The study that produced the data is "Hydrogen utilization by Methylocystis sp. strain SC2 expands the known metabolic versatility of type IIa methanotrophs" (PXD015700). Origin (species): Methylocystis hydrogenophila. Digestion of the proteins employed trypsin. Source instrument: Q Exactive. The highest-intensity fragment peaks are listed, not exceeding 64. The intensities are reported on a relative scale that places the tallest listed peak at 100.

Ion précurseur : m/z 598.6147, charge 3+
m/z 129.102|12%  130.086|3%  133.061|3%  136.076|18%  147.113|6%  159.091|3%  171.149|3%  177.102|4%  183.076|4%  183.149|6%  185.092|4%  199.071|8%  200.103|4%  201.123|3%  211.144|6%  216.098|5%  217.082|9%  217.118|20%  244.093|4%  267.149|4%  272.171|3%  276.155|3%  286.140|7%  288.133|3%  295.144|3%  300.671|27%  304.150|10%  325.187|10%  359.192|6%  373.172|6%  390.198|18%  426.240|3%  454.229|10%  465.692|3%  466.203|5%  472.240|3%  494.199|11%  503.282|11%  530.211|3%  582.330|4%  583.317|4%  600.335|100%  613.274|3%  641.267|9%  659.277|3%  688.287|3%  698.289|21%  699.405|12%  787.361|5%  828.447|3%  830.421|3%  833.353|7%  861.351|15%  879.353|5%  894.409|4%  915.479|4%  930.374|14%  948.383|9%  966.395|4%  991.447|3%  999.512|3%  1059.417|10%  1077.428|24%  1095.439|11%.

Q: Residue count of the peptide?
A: The peptide has 16 residues.

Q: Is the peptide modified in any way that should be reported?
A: No, nothing to report.

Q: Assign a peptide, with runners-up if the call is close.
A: EGSTHFGYSEVPLNEK
Conf.: confident
Close rivals: n/a

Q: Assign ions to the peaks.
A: 147.113 (y1), 276.155 (y2), 390.198 (y3), 503.282 (y4), 600.335 (y5), 300.671 (y5^2+), 699.405 (y6), 828.447 (y7), 915.479 (y8), 659.277 (b6), 966.395 (b9), 1095.439 (b10), 129.102 (y1-18), 130.086 (y1-17), 373.172 (y3-17), 582.330 (y5-18), 494.199 (b5-18), 641.267 (b6-18), 698.289 (b7-18), 861.351 (b8-18), 948.383 (b9-18), 1077.428 (b10-18), 183.149 (int. PL-28), 199.071 (int. SE-18), 211.144 (int. PL), 216.098 (int. NE-28), 217.082 (int. SE), 244.093 (int. NE), 325.187 (int. PLN), 454.229 (int. PLNE), 136.076 (Y immonium)

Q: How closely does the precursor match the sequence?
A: The theoretical m/z is 598.6162, which gives an error of -2.5 ppm.

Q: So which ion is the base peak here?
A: m/z: 600.335 | Ion: y5 | Description: the last 5 residues (PLNEK), charge 1+

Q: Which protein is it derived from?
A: Ubiquinone/menaquinone biosynthesis C-methyltransferase UbiE (ubiE, A0ABX6EH67, Methylocystis rosea), residues 9 to 24.

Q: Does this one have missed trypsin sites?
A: Missed cleavages: none.